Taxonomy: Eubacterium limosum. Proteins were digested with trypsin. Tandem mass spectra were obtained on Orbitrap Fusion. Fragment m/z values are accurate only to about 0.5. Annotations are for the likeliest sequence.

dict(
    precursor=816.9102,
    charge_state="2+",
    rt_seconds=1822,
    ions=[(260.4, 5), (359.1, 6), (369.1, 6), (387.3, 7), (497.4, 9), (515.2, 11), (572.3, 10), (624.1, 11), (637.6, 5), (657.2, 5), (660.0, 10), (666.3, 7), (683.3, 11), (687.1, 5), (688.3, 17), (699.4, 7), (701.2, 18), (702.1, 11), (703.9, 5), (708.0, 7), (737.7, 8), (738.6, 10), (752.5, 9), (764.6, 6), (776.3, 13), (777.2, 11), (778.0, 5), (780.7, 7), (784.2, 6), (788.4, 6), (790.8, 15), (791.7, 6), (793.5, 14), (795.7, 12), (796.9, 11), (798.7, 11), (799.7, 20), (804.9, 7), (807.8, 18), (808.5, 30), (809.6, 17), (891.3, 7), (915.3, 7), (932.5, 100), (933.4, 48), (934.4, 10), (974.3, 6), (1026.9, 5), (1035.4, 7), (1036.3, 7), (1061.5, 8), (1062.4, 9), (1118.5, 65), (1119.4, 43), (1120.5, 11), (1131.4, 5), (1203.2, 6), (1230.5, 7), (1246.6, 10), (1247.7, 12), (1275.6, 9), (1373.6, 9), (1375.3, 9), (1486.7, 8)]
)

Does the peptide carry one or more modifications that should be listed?
No modification to report.

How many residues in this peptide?
Length: 15 residues.

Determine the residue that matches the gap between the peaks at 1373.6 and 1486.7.
With a residue mass of 113.1, leucine or isoleucine (L/I) matches the gap of 113.1.

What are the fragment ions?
{"y6": 688.3, "y8": 932.5, "y9": 1061.5, "y10": 1118.5, "y11": 1246.6, "y11++": 624.1, "b4": 387.3, "b5": 515.2, "b6": 572.3, "b7": 701.2, "b13": 1373.6, "b14": 1486.7, "b4-H2O": 369.1, "b7-H2O": 683.3, "parent-H2O++": 807.8, "b7 M+1": 702.1, "y8 M+1": 933.4, "y10 M+1": 1119.4}

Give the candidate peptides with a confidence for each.
ASVEQGEPFEEAVLK
Reliability: near certain, 99%
Could also be: none in contention

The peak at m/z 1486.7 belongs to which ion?
Peak m/z 1486.7 -> b14: the first 14 residues (ASVEQGEPFEEAVL), charge 1+.

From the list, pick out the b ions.
b4, b5, b6, b7, b13 and b14.

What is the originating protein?
Type II secretion system protein GspF domain-containing protein (B2M23_01660, A0AAC9W1X9), residues 258 to 272; it is shared, with other genes numbering 2.

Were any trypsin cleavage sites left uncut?
Zero.